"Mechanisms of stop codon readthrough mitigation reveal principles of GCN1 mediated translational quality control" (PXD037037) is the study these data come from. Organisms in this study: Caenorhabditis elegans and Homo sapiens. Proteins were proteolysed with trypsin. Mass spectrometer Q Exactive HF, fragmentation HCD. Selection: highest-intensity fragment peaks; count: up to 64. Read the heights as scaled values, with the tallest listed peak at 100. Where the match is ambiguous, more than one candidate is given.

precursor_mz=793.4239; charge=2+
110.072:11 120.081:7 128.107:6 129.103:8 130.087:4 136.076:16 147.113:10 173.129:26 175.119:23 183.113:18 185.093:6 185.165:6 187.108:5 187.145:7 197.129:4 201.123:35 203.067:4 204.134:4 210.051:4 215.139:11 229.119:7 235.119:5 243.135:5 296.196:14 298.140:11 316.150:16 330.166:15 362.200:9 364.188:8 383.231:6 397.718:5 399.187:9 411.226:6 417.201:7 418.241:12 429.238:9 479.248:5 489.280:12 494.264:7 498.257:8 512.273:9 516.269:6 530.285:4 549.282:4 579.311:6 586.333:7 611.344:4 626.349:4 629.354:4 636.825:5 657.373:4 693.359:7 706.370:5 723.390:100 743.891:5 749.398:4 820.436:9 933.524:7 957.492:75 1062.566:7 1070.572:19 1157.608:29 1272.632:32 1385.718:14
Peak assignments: 110.072 is Imm-H; 136.076 is Imm-Y; 175.119 is y1; 185.165 is a2; 489.280 is y4; 549.282 is b10(2+); 586.333 is y5; 657.373 is y6; 706.370 is b13(2+); 743.891 is y13(2+); 820.436 is y7; 933.524 is y8; 1062.566 is y9
Putative IDs: {"VLSSHELYAPSINR": "98%"}
PTMs: none | Monoisotopic mass: 1584.8260 Da | Error: +4.6 ppm | Bond coverage: 8 of 13 | From protein: Probable 3',5'-cyclic phosphodiesterase pde-6 (pde-6, Q9N2V9) | Protein positions: 371-384 | Organism: Caenorhabditis elegans | Neutral mass: 1584.833 Da